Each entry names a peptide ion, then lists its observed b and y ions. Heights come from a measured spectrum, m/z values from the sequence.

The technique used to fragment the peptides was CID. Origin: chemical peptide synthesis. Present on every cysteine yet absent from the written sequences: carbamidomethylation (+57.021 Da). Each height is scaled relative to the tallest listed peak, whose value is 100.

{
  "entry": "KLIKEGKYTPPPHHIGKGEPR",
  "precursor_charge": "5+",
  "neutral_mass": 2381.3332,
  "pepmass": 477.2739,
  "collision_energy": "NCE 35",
  "mz": [175.119, 272.172, 298.503, 322.180, 355.270, 376.540, 378.722, 386.901, 399.266, 401.214, 408.891, 419.252, 441.242, 447.251, 451.603, 458.236, 483.365, 497.289, 515.781, 529.279, 531.321, 542.975, 564.307, 571.978, 579.848, 580.670, 586.331, 590.985, 599.677, 612.408, 628.374, 633.999, 642.375, 643.352, 661.360, 669.429, 676.900, 711.884, 714.392, 736.748, 745.430, 756.436, 893.495],
  "I": [1, 22, 12, 2, 1, 2, 7, 3, 7, 1, 6, 6, 38, 21, 4, 11, 3, 5, 9, 23, 7, 5, 100, 2, 4, 2, 1, 2, 3, 14, 3, 5, 4, 6, 22, 3, 9, 1, 1, 3, 5, 2, 2],
  "ann": ["y1+", "y2+", "y8+++", "y6++", "b3+", "y10+++", "y7++", "b10+++", "b7++", "y3+", "y11+++", "b11+++", "y12+++", "y8++", "b12+++", "y4+", "b4+", "b13+++", "y9++", "y14+++", "b9++", "b14+++", "y10++", "y15+++", "b10++", "b15+++", "y5+", "y16+++", "b16+++", "b5+", "b11++", "y17+++", "b17+++", "y6+", "y12++", "b6+", "b12++", "y13++", "y19+++", "b20+++", "b13++", "y7+", "y8+"]
}

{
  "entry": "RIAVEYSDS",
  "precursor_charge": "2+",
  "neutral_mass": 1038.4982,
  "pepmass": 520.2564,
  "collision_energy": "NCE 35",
  "mz": [221.077, 270.192, 308.109, 341.230, 366.706, 410.222, 440.298, 467.735, 471.172, 569.341, 600.215, 699.283, 732.404, 770.320, 819.436, 883.404, 934.463],
  "I": [17, 3, 11, 6, 10, 7, 42, 92, 100, 42, 22, 5, 42, 2, 36, 2, 27],
  "ann": ["y2+", "b2+", "y3+", "b3+", "b6++", "b7++", "b4+", "b8++", "y4+", "b5+", "y5+", "y6+", "b6+", "y7+", "b7+", "y8+", "b8+"]
}

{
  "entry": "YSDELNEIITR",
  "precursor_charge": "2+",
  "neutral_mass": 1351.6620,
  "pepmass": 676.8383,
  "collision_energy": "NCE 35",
  "mz": [251.103, 276.167, 366.130, 389.251, 495.172, 502.335, 551.791, 595.307, 608.256, 631.377, 722.299, 745.420, 851.342, 858.504, 964.426, 987.547, 1077.510, 1102.574, 1178.558, 1189.606],
  "I": [10, 30, 9, 58, 18, 47, 6, 4, 27, 32, 8, 100, 13, 51, 21, 17, 17, 46, 5, 8],
  "ann": ["b2+", "y2+", "b3+", "y3+", "b4+", "y4+", "y9++", "y10++", "b5+", "y5+", "b6+", "y6+", "b7+", "y7+", "b8+", "y8+", "b9+", "y9+", "b10+", "y10+"]
}

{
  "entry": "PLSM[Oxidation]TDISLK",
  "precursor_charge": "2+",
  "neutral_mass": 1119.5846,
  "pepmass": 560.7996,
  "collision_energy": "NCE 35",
  "mz": [211.144, 260.197, 298.176, 347.229, 445.212, 455.731, 460.313, 512.273, 546.259, 575.340, 661.286, 676.388, 774.370, 823.423, 861.402, 910.455, 974.486, 1023.539],
  "I": [15, 3, 5, 9, 4, 3, 36, 4, 2, 3, 26, 11, 4, 10, 3, 100, 4, 11],
  "ann": ["b2+", "y2+", "b3+", "y3+", "b4+", "y8++", "y4+", "y9++", "b5+", "y5+", "b6+", "y6+", "b7+", "y7+", "b8+", "y8+", "b9+", "y9+"]
}

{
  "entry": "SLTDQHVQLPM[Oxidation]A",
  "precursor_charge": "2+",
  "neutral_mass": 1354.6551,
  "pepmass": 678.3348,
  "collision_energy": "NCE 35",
  "mz": [237.090, 334.143, 447.227, 560.293, 575.286, 578.277, 633.811, 781.384, 811.413, 909.442, 939.472, 1022.527, 1054.499, 1119.579, 1155.546],
  "I": [3, 72, 20, 2, 3, 6, 22, 4, 2, 24, 1, 100, 1, 2, 1],
  "ann": ["y2+", "y3+", "y4+", "b10++", "y5+", "y10++", "b11++", "b7+", "y7+", "b8+", "y8+", "b9+", "y9+", "b10+", "y10+"]
}

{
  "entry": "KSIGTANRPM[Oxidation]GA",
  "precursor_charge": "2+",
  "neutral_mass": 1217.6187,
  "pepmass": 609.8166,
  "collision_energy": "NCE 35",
  "mz": [216.134, 294.112, 329.218, 386.240, 391.165, 414.738, 445.711, 487.287, 502.253, 536.782, 545.769, 547.266, 558.325, 565.293, 661.309, 672.367, 732.346, 828.469, 833.393, 890.415, 1003.499, 1072.557, 1090.531],
  "I": [5, 4, 7, 5, 16, 7, 7, 12, 9, 25, 14, 14, 14, 18, 23, 5, 36, 30, 30, 73, 48, 12, 100],
  "ann": ["b2+", "y3+", "b3+", "b4+", "y4+", "b8++", "y9++", "b5+", "y10++", "b10++", "y11++", "y5+", "b6+", "b11++", "y6+", "b7+", "y7+", "b8+", "y8+", "y9+", "y10+", "b10+", "y11+"]
}